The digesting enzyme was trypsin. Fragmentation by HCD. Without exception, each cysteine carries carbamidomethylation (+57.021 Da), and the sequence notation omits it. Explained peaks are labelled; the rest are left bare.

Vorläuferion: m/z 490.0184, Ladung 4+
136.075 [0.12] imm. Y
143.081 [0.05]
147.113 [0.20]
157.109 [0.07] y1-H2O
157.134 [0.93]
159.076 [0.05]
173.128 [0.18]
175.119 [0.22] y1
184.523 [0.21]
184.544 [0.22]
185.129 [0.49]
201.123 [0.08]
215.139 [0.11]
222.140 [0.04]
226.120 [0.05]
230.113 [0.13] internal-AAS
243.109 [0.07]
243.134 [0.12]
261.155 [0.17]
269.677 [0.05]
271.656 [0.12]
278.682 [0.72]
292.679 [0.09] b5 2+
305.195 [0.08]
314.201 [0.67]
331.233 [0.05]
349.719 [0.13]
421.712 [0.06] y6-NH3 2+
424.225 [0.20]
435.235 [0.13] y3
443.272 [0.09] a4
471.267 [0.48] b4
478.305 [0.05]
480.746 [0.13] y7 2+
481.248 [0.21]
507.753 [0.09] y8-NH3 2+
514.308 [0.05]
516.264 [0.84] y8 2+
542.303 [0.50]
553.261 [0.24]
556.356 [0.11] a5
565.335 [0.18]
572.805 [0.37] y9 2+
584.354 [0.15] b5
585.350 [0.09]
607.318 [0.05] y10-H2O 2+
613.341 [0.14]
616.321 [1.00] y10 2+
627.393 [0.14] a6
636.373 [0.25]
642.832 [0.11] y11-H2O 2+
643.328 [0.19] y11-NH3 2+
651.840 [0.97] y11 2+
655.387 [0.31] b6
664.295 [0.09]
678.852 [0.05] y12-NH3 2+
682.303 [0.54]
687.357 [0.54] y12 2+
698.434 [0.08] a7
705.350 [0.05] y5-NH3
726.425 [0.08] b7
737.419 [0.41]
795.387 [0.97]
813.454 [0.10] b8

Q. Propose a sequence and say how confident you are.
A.
  RKGEIAASIATHMRPYR (prob. 99%)

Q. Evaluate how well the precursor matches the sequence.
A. The theoretical m/z is 490.0192, which gives an error of -1.6 ppm.

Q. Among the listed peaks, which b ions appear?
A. b4, b5, b6, b7 and b8.

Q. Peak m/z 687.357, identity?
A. The signal at m/z 687.357 corresponds to y12 2+, namely the last 12 residues (AASIATHMRPYR), charge 2+.